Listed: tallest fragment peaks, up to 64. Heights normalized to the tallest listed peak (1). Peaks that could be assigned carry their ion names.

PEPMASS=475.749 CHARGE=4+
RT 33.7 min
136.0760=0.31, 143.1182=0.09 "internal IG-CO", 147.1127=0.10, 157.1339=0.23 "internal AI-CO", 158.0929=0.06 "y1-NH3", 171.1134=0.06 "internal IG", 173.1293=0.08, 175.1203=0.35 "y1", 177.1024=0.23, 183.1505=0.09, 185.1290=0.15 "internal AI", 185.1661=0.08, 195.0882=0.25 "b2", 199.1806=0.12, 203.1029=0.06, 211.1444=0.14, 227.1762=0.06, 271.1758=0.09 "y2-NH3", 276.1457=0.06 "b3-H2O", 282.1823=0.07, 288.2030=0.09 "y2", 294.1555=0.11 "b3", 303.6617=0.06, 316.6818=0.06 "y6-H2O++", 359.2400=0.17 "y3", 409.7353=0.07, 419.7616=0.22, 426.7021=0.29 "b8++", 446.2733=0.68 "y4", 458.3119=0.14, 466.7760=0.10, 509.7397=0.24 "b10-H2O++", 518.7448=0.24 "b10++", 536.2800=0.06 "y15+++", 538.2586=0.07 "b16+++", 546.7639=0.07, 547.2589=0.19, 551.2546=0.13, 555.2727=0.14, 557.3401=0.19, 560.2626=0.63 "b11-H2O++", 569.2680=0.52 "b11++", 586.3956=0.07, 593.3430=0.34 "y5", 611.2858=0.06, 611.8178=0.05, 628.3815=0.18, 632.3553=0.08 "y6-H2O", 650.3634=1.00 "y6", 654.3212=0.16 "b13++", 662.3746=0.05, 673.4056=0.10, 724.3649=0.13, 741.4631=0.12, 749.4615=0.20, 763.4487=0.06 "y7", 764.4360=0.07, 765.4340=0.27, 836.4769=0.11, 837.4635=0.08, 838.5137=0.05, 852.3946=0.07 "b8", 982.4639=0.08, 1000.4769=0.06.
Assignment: HGVTGERDPSTIGFSAIR
ID confidence: 99%
Mods: none; Calculated monoisotopic mass: 1898.9599 Da; Intensity explained: 59%; Backbone bonds with an ion: 11 of 17; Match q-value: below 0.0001; Neutral mass: 1898.967 Da

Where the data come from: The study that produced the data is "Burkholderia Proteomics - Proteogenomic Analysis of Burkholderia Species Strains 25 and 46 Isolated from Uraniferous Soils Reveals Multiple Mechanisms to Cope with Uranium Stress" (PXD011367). Biological source: Burkholderia sp. H5.7(2011). The sample: strain: SRS-46; genome: SAMN08567954; material: cells; treatment: uranyl nitrate; dose: 1000 µM uranium; time: 1 day; medium: 4 M medium with 0.04% yeast extract. The digest was prepared with trypsin. Instrument of acquisition: Q Exactive.